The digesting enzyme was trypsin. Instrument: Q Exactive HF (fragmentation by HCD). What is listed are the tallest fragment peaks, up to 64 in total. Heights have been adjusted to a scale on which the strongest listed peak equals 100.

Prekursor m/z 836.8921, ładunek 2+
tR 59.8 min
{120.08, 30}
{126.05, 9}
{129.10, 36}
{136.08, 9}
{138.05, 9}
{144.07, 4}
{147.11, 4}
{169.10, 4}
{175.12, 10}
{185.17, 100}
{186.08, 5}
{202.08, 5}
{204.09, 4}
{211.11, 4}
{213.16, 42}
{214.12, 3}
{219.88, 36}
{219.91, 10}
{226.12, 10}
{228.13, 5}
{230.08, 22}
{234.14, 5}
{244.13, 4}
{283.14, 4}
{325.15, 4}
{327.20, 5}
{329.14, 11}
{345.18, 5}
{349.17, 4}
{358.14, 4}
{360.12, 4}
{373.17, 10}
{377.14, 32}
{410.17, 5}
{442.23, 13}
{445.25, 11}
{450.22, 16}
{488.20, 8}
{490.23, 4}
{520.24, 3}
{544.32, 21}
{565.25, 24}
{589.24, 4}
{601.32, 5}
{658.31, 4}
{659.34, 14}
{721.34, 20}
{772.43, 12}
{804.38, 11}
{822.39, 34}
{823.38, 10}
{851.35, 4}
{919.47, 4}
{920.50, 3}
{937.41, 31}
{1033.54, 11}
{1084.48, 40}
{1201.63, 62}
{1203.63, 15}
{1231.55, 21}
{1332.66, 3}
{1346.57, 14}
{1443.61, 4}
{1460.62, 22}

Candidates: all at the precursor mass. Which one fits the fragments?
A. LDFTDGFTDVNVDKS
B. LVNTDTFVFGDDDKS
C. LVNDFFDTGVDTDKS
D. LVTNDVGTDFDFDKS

Answer: C
Matches among the b and y ions: 2 for A, 6 for B, 14 for C and 4 for D.

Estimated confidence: very high
Peak assignments: 185.17 = a2; 213.16 = b2; 1084.48 = y10; 822.39 = y8; 377.14 = internal NDF; 937.41 = y9; 120.08 = immonium F; 565.25 = y5; 230.08 = internal ND; 1460.62 = y13; 1231.55 = y11; 721.34 = y7; 450.22 = y4; 1346.57 = y12; 442.23 = b4; 329.14 = internal VND; 804.38 = y8-H2O; 373.17 = internal DTGV; 345.18 = internal TDK; 202.08 = internal ND-CO; 234.14 = y2; 327.20 = b3; 349.17 = y3; 244.13 = internal DK; 1443.61 = y13-NH3; 214.12 = internal VN
Likely interfering peptide: LNGGEPANFLDVGGGVR/2 at m/z 836.43, with 175.12 = y1; 228.13 = b2; 445.25 = y5; 544.32 = y6; 772.43 = y8; 1033.54 = y10; 1201.63 = y12